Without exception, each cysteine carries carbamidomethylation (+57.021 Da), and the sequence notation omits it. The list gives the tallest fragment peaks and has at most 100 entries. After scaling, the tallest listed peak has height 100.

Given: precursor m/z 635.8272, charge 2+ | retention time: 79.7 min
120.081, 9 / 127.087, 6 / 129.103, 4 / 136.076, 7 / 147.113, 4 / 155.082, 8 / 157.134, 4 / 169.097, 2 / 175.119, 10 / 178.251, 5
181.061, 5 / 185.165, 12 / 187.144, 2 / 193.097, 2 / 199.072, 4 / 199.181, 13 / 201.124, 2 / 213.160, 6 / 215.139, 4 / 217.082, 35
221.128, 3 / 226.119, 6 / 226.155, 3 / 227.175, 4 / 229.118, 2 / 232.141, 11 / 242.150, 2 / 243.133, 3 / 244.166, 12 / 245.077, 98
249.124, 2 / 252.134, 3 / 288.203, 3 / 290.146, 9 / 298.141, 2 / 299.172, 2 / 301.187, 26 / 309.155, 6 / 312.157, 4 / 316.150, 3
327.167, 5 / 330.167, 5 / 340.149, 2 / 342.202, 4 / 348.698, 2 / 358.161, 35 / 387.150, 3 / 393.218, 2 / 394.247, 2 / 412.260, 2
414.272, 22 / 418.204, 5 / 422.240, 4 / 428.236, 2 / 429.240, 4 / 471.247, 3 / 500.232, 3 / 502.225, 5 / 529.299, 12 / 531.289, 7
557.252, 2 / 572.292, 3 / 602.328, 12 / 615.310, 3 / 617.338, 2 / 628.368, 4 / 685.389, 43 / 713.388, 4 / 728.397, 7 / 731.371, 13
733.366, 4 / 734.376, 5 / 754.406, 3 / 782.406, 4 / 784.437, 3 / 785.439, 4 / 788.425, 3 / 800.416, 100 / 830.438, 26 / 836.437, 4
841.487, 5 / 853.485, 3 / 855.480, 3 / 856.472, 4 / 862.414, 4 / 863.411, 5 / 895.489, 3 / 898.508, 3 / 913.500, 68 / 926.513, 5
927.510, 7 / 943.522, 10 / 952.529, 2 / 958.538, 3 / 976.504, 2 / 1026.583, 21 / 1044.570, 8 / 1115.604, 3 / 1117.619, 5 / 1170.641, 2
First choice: DELLDGVDLGPK
Estimated probability: 90%
Formula: C55H91N13O21
Precursor error: -4.2 ppm
Matched intensity: 60%
Bond coverage: 10 of 11
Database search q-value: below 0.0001
Order not fixed by the main ion series: D1-E2
Peak assignments: 800.416: y8 | 245.077: b2 | 913.500: y9 | 685.389: y7 | 217.082: a2 | 358.161: b3 | 301.187: y3 | 414.272: y4 | 1026.583: y10 | 199.181: int LL-CO | 529.299: y5 | 244.166: y2 | 330.167: a3 | 628.368: y6 | 215.139: int EL-CO | 227.175: int LL | 782.406: y8-H2O | 342.202: int LLD | 129.103: y1-H2O | 147.113: y1 | 226.155: y2-H2O | 387.150: int DGVD | 895.489: y9-H2O | 471.247: b4 | 243.133: int EL | 340.149: b3-H2O | 229.118: int LD | 201.124: int LD-CO
Probably mixed in: GPATIVEAIADGR, charge 2, m/z 635.34; its peaks: 155.082: b2 | 175.119: y1 | 226.119: b3 | 232.141: y2 | 327.167: b4 | 418.204: y4 | 531.289: y5 | 602.328: y6 | 731.371: y7 | 830.438: y8 | 943.522: y9 | 1044.570: y10 | 1115.604: y11

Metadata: Origin (species): Moorella thermoacetica ATCC 39073. Sample details: strain: ATCC 39073. Protein digestion was performed with trypsin. Instrument: Orbitrap Fusion Lumos (fragmentation by HCD).